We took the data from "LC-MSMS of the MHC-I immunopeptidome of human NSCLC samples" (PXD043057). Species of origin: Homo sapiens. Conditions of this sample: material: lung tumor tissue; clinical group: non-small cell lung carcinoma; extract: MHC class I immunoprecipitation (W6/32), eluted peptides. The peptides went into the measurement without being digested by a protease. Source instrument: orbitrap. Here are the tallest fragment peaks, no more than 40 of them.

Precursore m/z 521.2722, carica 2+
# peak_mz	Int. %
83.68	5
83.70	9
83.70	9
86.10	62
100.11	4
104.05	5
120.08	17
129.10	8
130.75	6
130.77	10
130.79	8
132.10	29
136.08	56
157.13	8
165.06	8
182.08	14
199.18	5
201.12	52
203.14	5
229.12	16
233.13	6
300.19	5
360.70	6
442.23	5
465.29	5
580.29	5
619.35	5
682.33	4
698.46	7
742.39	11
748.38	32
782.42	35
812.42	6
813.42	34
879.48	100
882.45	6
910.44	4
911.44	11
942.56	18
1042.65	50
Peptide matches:
#1 DLAGRYYAL (0.85)
#2 IDQRYFSI (0.10)
The evidence is split between these peptides.
Molecular formula: C48H72N12O14
Calculated monoisotopic mass: 1040.5291 Da
Precursor mass error: +0.7 ppm
Share of listed intensity explained: 40%
Protein match: Creatine kinase B-type (CKB, P12277)
Position in protein: 168-176
Organism: Homo sapiens
Measured neutral mass: 1040.530 Da
Order not shown by the fragments: D1-L2, G4-Y7
Marked peaks, taking the likeliest candidate: 86.10 imm. L/I, 132.10 y1, 136.08 imm. Y, 201.12 a2, 203.14 y2, 229.12 b2, 742.39 y6, 813.42 y7, 882.45 a8, 910.44 b8
Likely also present: YPYRYPAL/2 at m/z 521.77, with 300.19 y3, 580.29 b4, 619.35 y5, 782.42 y6, 879.48 y7, 911.44 b7